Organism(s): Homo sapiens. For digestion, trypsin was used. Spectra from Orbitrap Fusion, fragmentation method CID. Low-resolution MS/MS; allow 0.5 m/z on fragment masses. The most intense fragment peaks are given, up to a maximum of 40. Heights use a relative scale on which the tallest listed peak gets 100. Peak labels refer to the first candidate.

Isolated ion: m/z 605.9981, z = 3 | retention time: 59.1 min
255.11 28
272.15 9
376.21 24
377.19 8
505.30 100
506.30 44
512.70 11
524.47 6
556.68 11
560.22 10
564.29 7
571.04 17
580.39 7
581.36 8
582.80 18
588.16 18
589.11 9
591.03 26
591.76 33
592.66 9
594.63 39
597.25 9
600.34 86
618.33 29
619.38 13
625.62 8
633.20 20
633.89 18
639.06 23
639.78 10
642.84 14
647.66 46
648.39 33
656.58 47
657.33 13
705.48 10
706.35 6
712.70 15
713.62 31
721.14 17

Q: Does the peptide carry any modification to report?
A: Yes, it has a TMT 6/10/11-plex tag on K13.

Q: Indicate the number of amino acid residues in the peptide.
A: It contains 13 residues.

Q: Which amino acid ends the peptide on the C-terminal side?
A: Lysine, written K.

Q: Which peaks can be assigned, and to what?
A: 376.21 = y1 | 505.30 = y2 | 618.33 = y3 | 705.48 = y4 | 524.47 = y7^2 | 556.68 = b9^2 | 656.58 = b11^2 | 721.14 = b12^2 | 377.19 = y1 isotope | 506.30 = y2 isotope | 619.38 = y3 isotope

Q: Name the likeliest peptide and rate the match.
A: LEHLYLNNNSIEK[+229.1629] (near certain)

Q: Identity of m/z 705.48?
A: The ion at m/z 705.48 is y4, corresponding to the last 4 residues (SIEK), charge 1+.

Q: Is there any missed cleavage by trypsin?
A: There are none.